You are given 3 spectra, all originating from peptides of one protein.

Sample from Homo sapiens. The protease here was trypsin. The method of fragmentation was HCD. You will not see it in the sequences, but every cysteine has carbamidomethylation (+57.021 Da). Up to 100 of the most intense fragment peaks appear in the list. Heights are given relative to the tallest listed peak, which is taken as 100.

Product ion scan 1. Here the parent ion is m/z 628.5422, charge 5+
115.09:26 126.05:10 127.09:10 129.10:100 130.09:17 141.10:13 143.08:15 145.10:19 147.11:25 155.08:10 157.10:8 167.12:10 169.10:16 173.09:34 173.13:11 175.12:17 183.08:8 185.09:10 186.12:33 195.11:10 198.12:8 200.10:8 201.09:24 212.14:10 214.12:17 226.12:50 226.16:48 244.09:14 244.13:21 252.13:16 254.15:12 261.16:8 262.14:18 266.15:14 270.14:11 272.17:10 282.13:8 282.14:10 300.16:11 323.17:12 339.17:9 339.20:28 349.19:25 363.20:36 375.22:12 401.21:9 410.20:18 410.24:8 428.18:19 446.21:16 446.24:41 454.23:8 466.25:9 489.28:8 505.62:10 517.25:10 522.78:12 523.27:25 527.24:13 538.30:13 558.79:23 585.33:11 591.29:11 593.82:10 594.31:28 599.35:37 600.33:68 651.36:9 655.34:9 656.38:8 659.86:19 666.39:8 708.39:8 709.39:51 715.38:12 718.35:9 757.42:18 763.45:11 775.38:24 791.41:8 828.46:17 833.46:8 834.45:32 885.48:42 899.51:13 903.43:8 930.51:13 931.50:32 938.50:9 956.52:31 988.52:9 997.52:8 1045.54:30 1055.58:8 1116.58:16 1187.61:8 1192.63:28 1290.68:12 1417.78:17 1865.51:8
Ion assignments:
y1-H2O 129.10
y1-NH3 130.09
y1 147.11
int. AAG 200.10
int. AAA 214.12
b2 226.16
y2-H2O 244.13
int. GPP 252.13
y2 262.14
int. PPA 266.15
int. PAT 270.14
int. PQL 339.20
y10+++ 349.19
int. PPPA 363.20
y3 375.22
int. PQLA 410.24
int. PSQD 428.18
int. PQLN(deam) 454.23
y8++ 466.25
b14+++ 505.62
y10++ 523.27
int. PSQDV 527.24
int. PQLAQ 538.30
y11++ 558.79
y12++ 594.31
y5 600.33
b19+++ 651.36
b12++ 659.86
int. PQLAQK 666.39
b13++ 709.39
b7 763.45
y7 834.45
y8 931.50
y9 988.52
y10 1045.54
y11 1116.58
y12 1187.61
b25-H2O++ 1192.63
b13 1417.78
Candidate: PKPQLAQKPSQDVPPPATAAAGGPPHPQLN(deam)K
Confidence: high

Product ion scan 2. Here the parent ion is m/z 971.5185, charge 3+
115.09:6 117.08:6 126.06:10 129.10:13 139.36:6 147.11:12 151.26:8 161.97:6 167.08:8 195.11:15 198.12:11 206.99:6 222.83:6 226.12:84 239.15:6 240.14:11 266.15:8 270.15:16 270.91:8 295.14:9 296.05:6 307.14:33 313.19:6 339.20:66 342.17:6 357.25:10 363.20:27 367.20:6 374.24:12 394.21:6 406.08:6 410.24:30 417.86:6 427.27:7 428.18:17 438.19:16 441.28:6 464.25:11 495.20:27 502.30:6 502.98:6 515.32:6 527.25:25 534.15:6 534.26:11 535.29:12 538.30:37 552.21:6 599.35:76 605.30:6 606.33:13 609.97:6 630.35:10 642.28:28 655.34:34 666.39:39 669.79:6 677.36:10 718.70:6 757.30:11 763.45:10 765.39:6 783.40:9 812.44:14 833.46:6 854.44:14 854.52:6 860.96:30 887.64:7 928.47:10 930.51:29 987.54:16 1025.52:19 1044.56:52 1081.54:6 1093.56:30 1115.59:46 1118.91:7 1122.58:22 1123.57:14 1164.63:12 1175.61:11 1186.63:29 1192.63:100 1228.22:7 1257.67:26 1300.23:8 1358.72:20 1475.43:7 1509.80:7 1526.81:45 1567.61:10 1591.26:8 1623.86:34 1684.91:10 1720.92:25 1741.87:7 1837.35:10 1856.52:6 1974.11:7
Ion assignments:
y1-H2O 129.10
y1 147.11
int. PP 195.11
a2 198.12
b2 226.12
int. PPA 266.15
int. PAT 270.15
int. QLA 313.19
b3 339.20
int. PPPA 363.20
int. PPAT 367.20
y3 374.24
b4 410.24
int. PSQD 428.18
int. LAQK 441.28
int. PPPAT 464.25
y4 502.30
int. PSQDV 527.25
int. PPPATA 535.29
b5 538.30
y5 599.35
b6 666.39
b7 763.45
y17++ 812.44
y7 833.46
y18++ 860.96
y8 930.51
y9 987.54
y10 1044.56
b10 1093.56
y11 1115.59
a11 1164.63
b11-NH3 1175.61
y12 1186.63
b11 1192.63
y13 1257.67
y14 1358.72
y16 1526.81
y17 1623.86
y18 1720.92
Candidate: PQLAQKPSQDVPPPATAAAGGPPHPQLNK
Confidence: very high

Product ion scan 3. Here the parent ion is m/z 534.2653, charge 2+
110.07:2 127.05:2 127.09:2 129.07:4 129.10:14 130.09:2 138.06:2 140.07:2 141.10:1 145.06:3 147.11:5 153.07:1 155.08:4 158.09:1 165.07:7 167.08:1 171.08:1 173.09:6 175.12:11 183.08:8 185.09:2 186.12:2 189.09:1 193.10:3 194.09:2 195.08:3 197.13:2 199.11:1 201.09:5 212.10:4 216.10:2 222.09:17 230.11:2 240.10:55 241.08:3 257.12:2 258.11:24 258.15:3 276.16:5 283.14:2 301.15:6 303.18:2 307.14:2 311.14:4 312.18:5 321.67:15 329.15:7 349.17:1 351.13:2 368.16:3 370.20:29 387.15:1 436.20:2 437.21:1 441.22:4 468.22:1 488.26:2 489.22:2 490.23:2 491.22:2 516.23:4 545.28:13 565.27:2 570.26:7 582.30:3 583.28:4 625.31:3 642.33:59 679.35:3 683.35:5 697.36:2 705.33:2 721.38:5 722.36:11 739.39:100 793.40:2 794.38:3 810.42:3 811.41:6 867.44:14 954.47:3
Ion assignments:
int. SG-H2O 127.05
int. PG-CO 127.09
int. GA 129.07
int. SG 145.06
int. PG 155.08
y1-NH3 158.09
a2 173.09
y1 175.12
b2-H2O 183.08
b2 201.09
int. PGG 212.10
int. SGA 216.10
a3 230.11
b3-H2O 240.10
int. QQ 257.12
b3 258.11
a4 301.15
y2 303.18
b4-H2O 311.14
y6++ 321.67
b4 329.15
y7++ 370.20
int. PPGGQ 437.21
int. PGGQQ 468.22
y4 488.26
y5 545.28
int. PPGGQQ 565.27
y6-NH3 625.31
y6 642.33
y7-NH3 722.36
y7 739.39
y8-NH3 793.40
y8 810.42
y9 867.44
y10 954.47
Candidate: (ac)-ASGAPPGGQQR
Confidence: very high

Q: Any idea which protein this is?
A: Synapsin-1 (SYN1, P17600).

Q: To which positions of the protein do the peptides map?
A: ASGAPPGGQQR (577-587), PKPQLAQKPSQDVPPPATAAAGGPPHPQLNK (632-662), PQLAQKPSQDVPPPATAAAGGPPHPQLNK (634-662).

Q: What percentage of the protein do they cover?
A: Sequence coverage is 6% (42 of 705 residues).